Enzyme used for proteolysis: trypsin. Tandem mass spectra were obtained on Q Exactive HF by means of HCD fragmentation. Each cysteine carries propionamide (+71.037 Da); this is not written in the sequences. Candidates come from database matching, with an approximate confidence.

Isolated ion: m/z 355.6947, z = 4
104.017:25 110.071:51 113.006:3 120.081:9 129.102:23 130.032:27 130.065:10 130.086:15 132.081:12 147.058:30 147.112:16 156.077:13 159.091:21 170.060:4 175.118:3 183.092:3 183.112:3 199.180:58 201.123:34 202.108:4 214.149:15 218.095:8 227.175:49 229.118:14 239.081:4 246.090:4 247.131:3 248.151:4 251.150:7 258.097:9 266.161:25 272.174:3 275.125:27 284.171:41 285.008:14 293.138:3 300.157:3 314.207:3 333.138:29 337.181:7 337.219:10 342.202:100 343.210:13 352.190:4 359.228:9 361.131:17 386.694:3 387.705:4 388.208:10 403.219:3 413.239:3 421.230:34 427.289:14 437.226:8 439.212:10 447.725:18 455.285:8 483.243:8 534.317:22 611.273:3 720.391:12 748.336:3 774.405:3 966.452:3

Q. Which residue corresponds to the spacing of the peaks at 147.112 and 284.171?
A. gap=137.059; residue=histidine (H); residue mass=137.059

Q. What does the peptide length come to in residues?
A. Its length is 11 residues.

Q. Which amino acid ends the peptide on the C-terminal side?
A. Lysine (K).

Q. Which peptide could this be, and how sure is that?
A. LLDIACWIHHK (prob. 99%)

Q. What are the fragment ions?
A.
m/z 110.071: immonium H
m/z 129.102: y1-H2O
m/z 130.086: y1-NH3
m/z 147.112: y1
m/z 159.091: immonium W
m/z 199.180: a2
m/z 201.123: int(LD-CO)
m/z 218.095: int(AC-CO)
m/z 227.175: b2
m/z 229.118: int(LD)
m/z 246.090: int(AC)
m/z 247.131: int(HH-CO)
m/z 251.150: int(IH)
m/z 266.161: y2-H2O
m/z 275.125: int(HH)
m/z 284.171: y2
m/z 300.157: int(DIA)
m/z 314.207: a3
m/z 333.138: int(CW-CO)
m/z 342.202: b3
m/z 352.190: y5-NH3(2+)
m/z 361.131: int(CW)
m/z 388.208: int(IHH)
m/z 403.219: y3-H2O
m/z 413.239: int(LDIA)
m/z 421.230: y3
m/z 427.289: a4
m/z 437.226: int(WIH)
m/z 439.212: y6-NH3(2+)
m/z 447.725: y6(2+)
m/z 455.285: b4
m/z 483.243: y7(2+)
m/z 534.317: y4
m/z 611.273: int(CWIH)
m/z 720.391: y5

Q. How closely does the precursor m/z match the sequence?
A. The mass error is +0.3 ppm, as the calculated m/z is 355.6946.

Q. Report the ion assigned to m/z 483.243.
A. The identity of the m/z 483.243 peak is y7(2+): the last 7 residues (ACWIHHK), charge 2+.

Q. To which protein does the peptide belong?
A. Cathepsin D (CTSD, P07339), residues 112 to 122.

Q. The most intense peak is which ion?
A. The peak at m/z 342.202 comes from b3, that is, the first 3 residues (LLD), charge 1+.